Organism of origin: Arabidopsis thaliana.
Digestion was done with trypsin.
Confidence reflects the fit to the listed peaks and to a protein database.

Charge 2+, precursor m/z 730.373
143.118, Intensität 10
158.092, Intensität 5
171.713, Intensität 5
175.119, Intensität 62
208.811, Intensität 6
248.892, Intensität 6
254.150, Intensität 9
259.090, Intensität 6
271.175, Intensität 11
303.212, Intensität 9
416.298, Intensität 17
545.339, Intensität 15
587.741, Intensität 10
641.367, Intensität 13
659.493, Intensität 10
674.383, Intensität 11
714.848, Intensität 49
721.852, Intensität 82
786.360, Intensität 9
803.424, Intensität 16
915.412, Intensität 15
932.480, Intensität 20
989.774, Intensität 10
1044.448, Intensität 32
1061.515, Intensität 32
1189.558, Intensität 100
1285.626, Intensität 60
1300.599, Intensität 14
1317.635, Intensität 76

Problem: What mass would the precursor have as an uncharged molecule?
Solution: By the relation M = (m/z − 1.00728) × 2, M is 1458.731 Da.

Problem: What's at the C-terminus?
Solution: Arginine (R).

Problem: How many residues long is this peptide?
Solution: The peptide has 11 residues.

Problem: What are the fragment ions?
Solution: 175.119 y1 +R, 303.212 y2 +K, 416.298 y3 +L, 545.339 y4 +E, 674.383 y5 +E, 803.424 y6 +E, 932.480 y7 +E, 1061.515 y8 +E, 1189.558 y9 +Q, 1317.635 y10 +Q, 271.175 b2 +K(me)Q, 786.360 b6, 915.412 b7 +E, 1044.448 b8 +E, 1285.626 b10 +LK, 158.092 y1-NH3, 1300.599 y10-NH3, 254.150 b2-NH3, 721.852 p-NH3²⁺, 259.090 int(EE)

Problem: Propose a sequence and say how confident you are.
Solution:
#1 K(me)QQEEEEELKR (prob. 90%)

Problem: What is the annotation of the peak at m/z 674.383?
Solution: The ion observed at m/z 674.383 is y5. It represents the last 5 residues (EELKR), charge 1+.